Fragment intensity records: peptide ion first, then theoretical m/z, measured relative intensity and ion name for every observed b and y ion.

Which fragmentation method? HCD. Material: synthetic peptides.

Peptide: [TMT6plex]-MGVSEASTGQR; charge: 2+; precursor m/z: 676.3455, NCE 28
{175.119, 0.77} y1;
{360.199, 0.10} y3;
{361.211, 0.95} b1;
{418.232, 0.26} b2;
{461.247, 0.08} y4;
{517.301, 0.70} b3;
{548.279, 0.12} y5;
{604.333, 0.17} b4;
{619.316, 1.00} y6;
{733.375, 0.80} b5;
{748.358, 0.12} y7;
{804.412, 0.30} b6;
{835.390, 0.43} y8;
{891.444, 0.26} b7;
{934.459, 0.11} y9;
{991.480, 0.56} y10;
{992.492, 0.34} b8;
{1049.513, 0.12} b9;
{1177.572, 0.21} b10

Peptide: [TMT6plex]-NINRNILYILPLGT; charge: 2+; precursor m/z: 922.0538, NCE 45
{120.066, 0.06} y1;
{177.087, 0.05} y2;
{290.171, 0.05} y3;
{344.213, 0.40} b1;
{387.224, 0.13} y4;
{457.297, 0.27} b2;
{500.308, 0.07} y5;
{534.330, 1.00} b7^2;
{571.340, 0.21} b3;
{615.861, 0.69} b8^2;
{636.887, 0.02} y11^2;
{672.404, 0.11} b9^2;
{727.441, 0.12} b4;
{841.484, 0.17} b5;
{954.568, 0.18} b6;
{1067.652, 0.31} b7;
{1230.716, 0.31} b8;
{1272.767, 0.02} y11;
{1343.800, 0.08} b9;
{1456.884, 0.01} b10

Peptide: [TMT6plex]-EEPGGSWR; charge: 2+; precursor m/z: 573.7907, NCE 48
{175.119, 0.98} y1;
{253.130, 0.02} y4^2;
{359.213, 0.95} b1;
{361.198, 0.11} y2;
{448.230, 0.02} y3;
{488.255, 1.00} b2;
{505.252, 0.04} y4;
{562.273, 0.05} y5;
{585.308, 0.10} b3;
{642.330, 0.31} b4;
{659.326, 0.42} y6;
{699.351, 0.20} b5;
{786.383, 0.04} b6;
{788.369, 0.03} y7

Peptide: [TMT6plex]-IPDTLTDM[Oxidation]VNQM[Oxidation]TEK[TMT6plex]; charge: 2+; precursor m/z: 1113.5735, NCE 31
{343.254, 1.00} b1;
{376.276, 0.19} y1;
{505.318, 0.09} y2;
{555.334, 0.34} b3;
{606.366, 0.08} y3;
{656.382, 0.05} b4;
{753.401, 0.04} y4;
{769.466, 0.06} b5;
{870.513, 0.03} b6;
{881.460, 0.03} y5;
{942.450, 0.08} y14^2;
{985.540, 0.13} b7;
{995.503, 0.06} y6;
{1094.571, 0.02} y7;
{1132.576, 0.02} b8;
{1231.644, 0.01} b9;
{1241.607, 0.02} y8;
{1883.893, 0.01} y14

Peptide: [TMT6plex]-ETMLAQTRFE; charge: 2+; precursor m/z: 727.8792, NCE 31
{148.060, 0.07} y1;
{295.129, 0.35} y2;
{359.213, 0.80} b1;
{451.230, 0.06} y3;
{460.260, 0.31} b2;
{552.278, 0.12} y4;
{580.818, 1.00} b8^2;
{591.301, 0.39} b3;
{654.353, 0.43} b9^2;
{680.336, 0.11} y5;
{704.385, 0.54} b4;
{751.373, 0.28} y6;
{775.422, 0.46} b5;
{864.457, 0.15} y7;
{903.481, 0.28} b6;
{995.498, 0.15} y8;
{1004.528, 0.07} b7;
{1096.546, 0.37} y9

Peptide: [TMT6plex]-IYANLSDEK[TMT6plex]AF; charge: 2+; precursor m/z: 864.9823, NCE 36
{343.254, 1.00} b1;
{506.318, 0.65} b2;
{577.355, 0.43} b3;
{594.381, 0.43} y3;
{691.398, 0.66} b4;
{723.424, 0.73} y4;
{746.924, 0.35} b9^2;
{782.443, 0.27} b10^2;
{804.482, 0.38} b5;
{838.451, 0.19} y5;
{891.514, 0.12} b6;
{925.483, 0.47} y6;
{1006.541, 0.53} b7;
{1038.567, 0.24} y7;
{1135.583, 0.31} b8;
{1152.610, 0.45} y8;
{1223.647, 0.30} y9;
{1386.710, 0.59} y10